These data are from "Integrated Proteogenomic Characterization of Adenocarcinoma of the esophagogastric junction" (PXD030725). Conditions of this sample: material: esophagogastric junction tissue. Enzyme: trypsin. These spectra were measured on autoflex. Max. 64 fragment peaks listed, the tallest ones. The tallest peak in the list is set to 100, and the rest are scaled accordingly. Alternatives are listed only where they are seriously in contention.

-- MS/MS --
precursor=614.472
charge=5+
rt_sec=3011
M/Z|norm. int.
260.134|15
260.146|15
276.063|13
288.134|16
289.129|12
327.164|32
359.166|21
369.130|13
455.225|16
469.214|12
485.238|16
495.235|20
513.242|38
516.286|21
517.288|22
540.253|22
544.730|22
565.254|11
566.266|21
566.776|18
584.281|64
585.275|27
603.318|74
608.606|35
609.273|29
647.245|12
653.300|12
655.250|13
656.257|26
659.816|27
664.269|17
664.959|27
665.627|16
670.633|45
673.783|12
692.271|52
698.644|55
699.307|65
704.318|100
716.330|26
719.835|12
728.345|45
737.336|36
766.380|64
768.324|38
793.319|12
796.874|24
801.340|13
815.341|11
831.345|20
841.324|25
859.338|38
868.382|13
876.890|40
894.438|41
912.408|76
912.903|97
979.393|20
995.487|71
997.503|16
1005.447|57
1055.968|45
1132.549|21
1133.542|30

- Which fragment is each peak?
  y4 516.29
y5 +S 603.32
y6 +Y 766.38
y7 +Q 894.44
y8 +T 995.49
y9 +H 1132.55
y9++ 566.78
y10++ +W 659.82
y11++ +H 728.35
y12++ +H 796.87
y13++ +C(cam) 876.89
y14++ +A 912.41
y14+++ 608.61
y15++ +W 1005.45
y15+++ 670.63
y16++ +T 1055.97
y16+++ 704.32
y17+++ +V 737.34
b3 +PQT 327.16
b4 +W 513.24
b5 +A 584.28
b6 +D 699.31
b7 +C(cam) 859.34
b18+++ 768.32
y11-NH3++ 719.84
y13-NH3++ 868.38
b4-H2O 495.24
b5-H2O 566.27
b7-H2O 841.32
a7 831.35
internal-DC(cam) 276.06
internal-TW 288.13
internal-AC(cam)H 369.13
y14++ isotope 912.90

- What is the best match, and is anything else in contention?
  PQTWADC(cam)VTWAC(cam)HHWHTQYSNNIR - confident, 99%

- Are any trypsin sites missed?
  No missed sites.

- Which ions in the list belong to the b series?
  b3, b4, b5, b6, b7 and b18.

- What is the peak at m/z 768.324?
  For m/z 768.324, the assignment is b18+++: the first 18 residues (PQTWADCVTWACHHWHTQ), charge 3+.

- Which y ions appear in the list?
  y4, y5, y6, y7, y8, y9, y10, y11, y12, y13, y14, y15, y16 and y17.